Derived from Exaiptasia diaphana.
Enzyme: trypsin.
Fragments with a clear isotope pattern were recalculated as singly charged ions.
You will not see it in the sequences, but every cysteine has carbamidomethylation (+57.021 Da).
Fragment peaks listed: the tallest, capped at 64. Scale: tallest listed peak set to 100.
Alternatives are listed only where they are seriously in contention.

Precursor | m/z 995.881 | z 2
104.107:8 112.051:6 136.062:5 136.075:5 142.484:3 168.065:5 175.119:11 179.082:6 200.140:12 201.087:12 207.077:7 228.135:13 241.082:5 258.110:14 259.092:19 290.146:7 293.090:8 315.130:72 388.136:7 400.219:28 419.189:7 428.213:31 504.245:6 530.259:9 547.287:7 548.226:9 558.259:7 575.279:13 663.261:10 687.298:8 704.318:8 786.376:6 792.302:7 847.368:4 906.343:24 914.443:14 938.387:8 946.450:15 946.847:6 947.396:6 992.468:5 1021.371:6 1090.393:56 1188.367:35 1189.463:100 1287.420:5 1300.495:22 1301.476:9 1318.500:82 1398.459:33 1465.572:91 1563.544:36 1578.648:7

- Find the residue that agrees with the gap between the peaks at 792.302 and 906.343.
  Gap: 114.041 | Match: asparagine (N) | Residue mass: 114.043

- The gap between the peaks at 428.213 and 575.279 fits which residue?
  Observed difference: 147.066. Matching residue: phenylalanine (F). Residue mass: 147.068.

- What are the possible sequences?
  AENLFEVS[Phospho]DNEDEEDR
Confidence in the match: confident, 99%

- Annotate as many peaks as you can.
  1189.463  y10-H3PO4
1465.572  y12-H3PO4
1318.500  y11-H3PO4
315.130  b3
1090.393  y9-H3PO4
1563.544  y12
1188.367  y9
1398.459  y11-H2O
428.213  b4
400.219  a4
906.343  y7
259.092  internal EE
575.279  b5
228.135  internal NL
201.087  b2
200.140  internal NL-CO
175.119  y1
663.261  y5
548.226  y4
704.318  b6
687.298  b6-NH3
290.146  y2
1578.648  y13-H3PO4
792.302  y6
547.287  a5
419.189  y3
558.259  b5-NH3
1021.371  y8
504.245  internal ENLF
241.082  internal EE-H2O

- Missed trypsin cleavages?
  Zero missed sites.

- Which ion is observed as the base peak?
  m/z 1189.463 is due to y10-H3PO4, that is, the last 10 residues (VSDNEDEEDR), charge 1+ after loss of phosphoric acid.

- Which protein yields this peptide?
  PLAT domain-containing protein (A0A913WZ55), residues 678 to 693 (not unique: other genes encoding it, 1).

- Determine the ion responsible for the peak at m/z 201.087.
  m/z 201.087 is assigned as b2, that is, the first 2 residues (AE), charge 1+.